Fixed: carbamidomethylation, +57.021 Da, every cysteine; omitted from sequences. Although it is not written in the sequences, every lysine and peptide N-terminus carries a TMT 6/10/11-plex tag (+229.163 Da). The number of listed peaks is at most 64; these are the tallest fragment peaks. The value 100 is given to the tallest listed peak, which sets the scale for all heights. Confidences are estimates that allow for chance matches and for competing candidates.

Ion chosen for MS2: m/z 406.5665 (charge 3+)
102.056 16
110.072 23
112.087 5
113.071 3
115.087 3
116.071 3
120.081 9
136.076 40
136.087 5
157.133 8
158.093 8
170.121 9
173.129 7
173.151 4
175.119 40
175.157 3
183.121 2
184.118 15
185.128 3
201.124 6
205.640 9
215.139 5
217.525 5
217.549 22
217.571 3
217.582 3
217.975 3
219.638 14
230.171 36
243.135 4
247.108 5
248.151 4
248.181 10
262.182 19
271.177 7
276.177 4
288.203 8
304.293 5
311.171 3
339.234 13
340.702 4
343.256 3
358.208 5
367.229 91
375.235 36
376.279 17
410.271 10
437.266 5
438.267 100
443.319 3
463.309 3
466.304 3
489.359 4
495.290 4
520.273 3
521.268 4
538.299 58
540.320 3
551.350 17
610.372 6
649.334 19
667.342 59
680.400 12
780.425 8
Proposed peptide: HALEYSLR
P(correct): 99%
Other candidates: n/a
Error: +0.8 ppm | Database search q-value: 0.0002 | Protein: Limbic system-associated membrane protein (Lsamp, Q62813) | Residues: 90-97 | Protein's organism: Rattus norvegicus | Neutral mass: 1216.678 Da | Stretches of unproven order: none
Fragment annotation:
- 102.056: imm(E)
- 110.072: imm(H)
- 112.087: imm(R-NH3)
- 136.076: imm(Y)
- 157.133: int AL-CO
- 158.093: y1-NH3+
- 173.129: int SL-CO
- 175.119: y1+
- 184.118: b1++
- 185.128: int AL
- 201.124: int SL
- 215.139: int LE-CO
- 219.638: b2++
- 230.171: whole tag
- 243.135: int LE
- 271.177: y2-NH3+
- 276.177: b3++
- 288.203: y2+
- 339.234: a1+
- 340.702: b4++
- 358.208: y3-NH3+
- 367.229: b1+
- 375.235: y3+
- 410.271: a2+
- 438.267: b2+
- 521.268: y4-NH3+
- 538.299: y4+
- 551.350: b3+
- 649.334: y5-H2O+
- 667.342: y5+
- 680.400: b4+
- 780.425: y6+

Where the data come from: The sample comes from Rattus norvegicus. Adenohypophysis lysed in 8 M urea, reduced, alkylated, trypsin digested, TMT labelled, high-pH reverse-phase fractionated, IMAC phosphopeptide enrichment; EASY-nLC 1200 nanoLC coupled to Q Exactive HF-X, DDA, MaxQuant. The sample: material: adenohypophysis; multiplexed conditions: negative control and GnRH (gonadorelin) treated. The peptides come from proteins digested with trypsin. Fragmentation by HCD.